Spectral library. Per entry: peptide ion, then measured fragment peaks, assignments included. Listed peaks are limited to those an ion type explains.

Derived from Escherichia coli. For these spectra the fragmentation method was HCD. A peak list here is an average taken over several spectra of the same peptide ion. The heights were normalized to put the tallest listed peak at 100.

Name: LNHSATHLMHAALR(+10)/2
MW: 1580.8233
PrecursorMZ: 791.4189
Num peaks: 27
110.07 100 Imm-H
185.13 27 y1
207.09 5 int. HS-H2O
209.10 6 int. HA
225.10 14 int. HS
251.15 3 int. HL
252.11 9 int. NH
298.21 3 y2
340.14 4 int. MHA
347.18 11 b3-H2O
348.17 10 b3-NH3
365.19 15 b3
369.25 6 y3
434.21 4 b4-H2O
440.29 11 y4
452.22 4 b4
505.25 3 b5-H2O
577.34 17 y5
668.85 6 y12-H2O^2
677.85 4 y12^2
708.38 26 y6
821.47 25 y7
958.53 25 y8
1059.57 20 y9
1130.61 20 y10
1199.63 6 y11-H2O
1217.64 28 y11
How sure: 0.99

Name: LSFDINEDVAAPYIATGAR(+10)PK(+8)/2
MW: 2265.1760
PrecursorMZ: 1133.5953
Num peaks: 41
120.08 69 Imm-F
136.08 31 Imm-Y
137.12 15 y1-H2O
155.13 12 y1
173.13 20 a2
183.11 54 b2-H2O
185.13 7 int. IA
201.12 55 b2
207.11 19 int. SF-CO
226.08 6 int. NE-H2O
228.13 10 int. IN
229.12 11 int. DI
233.13 11 int. PY-CO
235.11 19 int. SF
244.09 26 int. NE
252.18 8 y2
261.12 17 int. PY
263.10 21 int. FD
330.18 17 b3-H2O
343.16 7 int. DIN
350.13 54 int. SFD
359.12 22 int. NED
374.21 9 int. PYI
435.22 8 a4
445.21 12 b4-H2O
458.19 7 int. NEDV
463.22 47 b4
546.35 10 y5
647.39 13 y6
718.43 29 y7
831.51 9 y8
1073.61 15 y10-H2O
1091.63 100 y10
1144.65 7 y11-H2O
1162.67 42 y11
1215.69 6 y12-H2O
1233.70 52 y12
1332.77 22 y13
1447.80 15 y14
1576.84 7 y15
1690.88 10 y16
How sure: 0.99